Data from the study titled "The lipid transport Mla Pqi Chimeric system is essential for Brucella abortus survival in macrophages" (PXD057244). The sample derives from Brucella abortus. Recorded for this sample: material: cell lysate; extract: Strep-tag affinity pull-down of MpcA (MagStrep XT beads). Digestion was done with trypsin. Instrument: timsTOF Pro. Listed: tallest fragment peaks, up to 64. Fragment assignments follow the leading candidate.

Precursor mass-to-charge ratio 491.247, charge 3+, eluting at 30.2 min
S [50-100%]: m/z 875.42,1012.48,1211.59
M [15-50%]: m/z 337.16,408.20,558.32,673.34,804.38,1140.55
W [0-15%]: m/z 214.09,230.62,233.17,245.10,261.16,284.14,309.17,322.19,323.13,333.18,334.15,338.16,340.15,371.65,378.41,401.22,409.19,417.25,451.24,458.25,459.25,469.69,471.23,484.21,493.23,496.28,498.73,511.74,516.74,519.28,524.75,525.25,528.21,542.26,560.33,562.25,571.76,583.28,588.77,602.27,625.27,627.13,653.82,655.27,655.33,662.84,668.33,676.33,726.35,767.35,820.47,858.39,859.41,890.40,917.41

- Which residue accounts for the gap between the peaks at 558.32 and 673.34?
  Here the gap is 115.02, a match for aspartate (D) with its residue mass of 115.03.

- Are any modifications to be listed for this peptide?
  No modifications to list.

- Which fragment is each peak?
  - 322.19: y2 +FR
- 459.25: y3 +H
- 558.32: y4 +V
- 673.34: y5 +D
- 804.38: y6 +M
- 875.42: y7 +A
- 1012.48: y8 +H
- 542.26: y9(2+) +A
- 1140.55: y10 +G
- 1211.59: y11 +A
- 662.84: y12(2+) +L
- 261.16: b2 +FL
- 655.33: y5-H2O
- 858.39: y7-NH3
- 653.82: y12-H2O(2+)
- 337.16: int. AGAH
- 340.15: int. HAM

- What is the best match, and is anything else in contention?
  {"FLAGAHAMDVHFR": "very strong, 99%"}